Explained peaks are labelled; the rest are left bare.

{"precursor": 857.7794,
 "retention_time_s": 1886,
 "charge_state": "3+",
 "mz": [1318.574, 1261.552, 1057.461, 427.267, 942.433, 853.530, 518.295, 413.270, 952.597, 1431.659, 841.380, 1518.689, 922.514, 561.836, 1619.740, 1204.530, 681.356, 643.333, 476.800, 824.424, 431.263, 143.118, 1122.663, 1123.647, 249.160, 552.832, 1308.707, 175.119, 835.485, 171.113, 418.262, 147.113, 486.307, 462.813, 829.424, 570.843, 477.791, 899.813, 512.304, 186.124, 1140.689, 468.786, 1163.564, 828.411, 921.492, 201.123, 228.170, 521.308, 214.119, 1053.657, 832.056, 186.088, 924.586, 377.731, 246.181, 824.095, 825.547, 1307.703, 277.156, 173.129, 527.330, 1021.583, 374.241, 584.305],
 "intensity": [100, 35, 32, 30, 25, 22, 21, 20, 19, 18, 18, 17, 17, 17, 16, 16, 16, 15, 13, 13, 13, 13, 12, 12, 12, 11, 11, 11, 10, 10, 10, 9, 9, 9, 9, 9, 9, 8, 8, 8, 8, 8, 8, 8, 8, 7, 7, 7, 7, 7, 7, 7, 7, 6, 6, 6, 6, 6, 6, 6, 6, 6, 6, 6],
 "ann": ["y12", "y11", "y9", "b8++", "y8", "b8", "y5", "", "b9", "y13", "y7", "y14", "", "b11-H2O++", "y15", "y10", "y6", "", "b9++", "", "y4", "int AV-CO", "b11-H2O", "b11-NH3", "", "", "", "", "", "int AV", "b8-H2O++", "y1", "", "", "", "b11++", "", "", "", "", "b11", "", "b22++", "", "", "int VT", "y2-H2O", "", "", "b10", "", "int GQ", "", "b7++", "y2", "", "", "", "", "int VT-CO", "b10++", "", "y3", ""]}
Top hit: RVKPTTAVVTSLGGFDTC[+57.0215]YSGQVK (0.99)
Modified residues: carbamidomethylation on C18
Monoisotopic mass: 2570.3163 Da
Precursor mass error: +0.0 ppm
Share of listed intensity explained: 68%
Observed mass: 2570.316 Da
Residues the ladder does not order: R1-A7

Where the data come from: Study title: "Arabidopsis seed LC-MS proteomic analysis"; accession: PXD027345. Organism(s): Arabidopsis thaliana. Sample details: strain: Columbia-0; material: germinating seeds; genotype: wild type; extract: total protein, chloroform/methanol precipitation, tryptic digest. The peptides result from digestion with trypsin. Acquired on Q Exactive HF with HCD.